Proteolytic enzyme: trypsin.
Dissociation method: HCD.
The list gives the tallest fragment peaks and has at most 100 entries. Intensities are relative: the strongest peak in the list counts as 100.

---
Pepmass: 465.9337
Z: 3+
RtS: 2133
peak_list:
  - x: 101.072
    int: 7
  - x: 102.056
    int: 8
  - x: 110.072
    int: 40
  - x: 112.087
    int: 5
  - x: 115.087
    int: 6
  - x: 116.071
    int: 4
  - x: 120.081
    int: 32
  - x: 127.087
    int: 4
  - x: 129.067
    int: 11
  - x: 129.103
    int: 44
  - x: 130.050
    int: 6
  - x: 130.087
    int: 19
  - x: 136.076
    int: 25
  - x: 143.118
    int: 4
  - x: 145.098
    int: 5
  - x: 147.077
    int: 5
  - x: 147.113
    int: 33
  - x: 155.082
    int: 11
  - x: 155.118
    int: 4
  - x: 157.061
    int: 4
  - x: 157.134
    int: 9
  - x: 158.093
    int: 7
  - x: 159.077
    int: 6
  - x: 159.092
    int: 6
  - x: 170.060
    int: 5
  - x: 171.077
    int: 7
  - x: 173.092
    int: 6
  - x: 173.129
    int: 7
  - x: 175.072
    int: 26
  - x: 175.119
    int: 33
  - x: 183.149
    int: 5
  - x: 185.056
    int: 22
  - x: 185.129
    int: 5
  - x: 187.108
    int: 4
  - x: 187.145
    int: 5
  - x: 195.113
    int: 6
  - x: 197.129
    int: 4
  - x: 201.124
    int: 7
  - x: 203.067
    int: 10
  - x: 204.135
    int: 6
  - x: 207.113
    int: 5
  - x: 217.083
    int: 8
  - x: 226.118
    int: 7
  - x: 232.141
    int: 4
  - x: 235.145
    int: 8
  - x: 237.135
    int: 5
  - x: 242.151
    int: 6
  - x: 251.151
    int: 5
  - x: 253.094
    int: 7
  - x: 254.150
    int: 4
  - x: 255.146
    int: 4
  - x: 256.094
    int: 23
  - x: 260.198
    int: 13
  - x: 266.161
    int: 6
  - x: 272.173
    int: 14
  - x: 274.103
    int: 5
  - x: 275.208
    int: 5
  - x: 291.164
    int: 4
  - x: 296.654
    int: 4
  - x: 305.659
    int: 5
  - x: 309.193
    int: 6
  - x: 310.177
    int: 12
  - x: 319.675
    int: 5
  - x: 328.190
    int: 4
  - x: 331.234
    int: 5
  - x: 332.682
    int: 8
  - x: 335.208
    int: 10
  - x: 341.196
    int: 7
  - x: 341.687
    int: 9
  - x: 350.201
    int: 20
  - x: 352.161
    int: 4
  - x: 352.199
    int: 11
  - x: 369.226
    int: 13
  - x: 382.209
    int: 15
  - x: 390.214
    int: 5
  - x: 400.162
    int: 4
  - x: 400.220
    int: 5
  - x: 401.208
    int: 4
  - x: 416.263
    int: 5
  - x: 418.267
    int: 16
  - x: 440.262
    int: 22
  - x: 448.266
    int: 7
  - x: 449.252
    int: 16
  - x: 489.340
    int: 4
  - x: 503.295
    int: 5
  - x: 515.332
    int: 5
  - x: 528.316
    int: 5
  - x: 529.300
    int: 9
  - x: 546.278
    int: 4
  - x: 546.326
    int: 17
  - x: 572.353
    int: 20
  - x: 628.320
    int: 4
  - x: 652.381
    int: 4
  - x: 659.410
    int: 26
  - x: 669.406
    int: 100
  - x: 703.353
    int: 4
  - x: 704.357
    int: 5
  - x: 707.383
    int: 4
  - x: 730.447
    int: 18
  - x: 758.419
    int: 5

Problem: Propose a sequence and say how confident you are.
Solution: HKFNTVPGVQLR (98%)

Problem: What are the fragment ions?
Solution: Q immonium = 101.07, H immonium = 110.07, R-NH3 immonium = 112.09, F immonium = 120.08, y1-NH3 = 158.09, y1 = 175.12, int. VPG = 254.15, b2 = 266.16, b5-H2O²⁺ = 305.66, y6²⁺ = 335.21, int. PGVQ = 382.21, int. KFN = 390.21, y3 = 416.26, y4 = 515.33, y5 = 572.35, b5 = 628.32, y6-NH3 = 652.38, y6 = 669.41
Likely co-fragmented peptide: DSALQSALK (2+, m/z 466.76): y1 = 147.11, b2 = 203.07, y2 = 260.20, b3 = 274.10, y3 = 331.23, y4 = 418.27, y5 = 546.33, y6 = 659.41, y7 = 730.45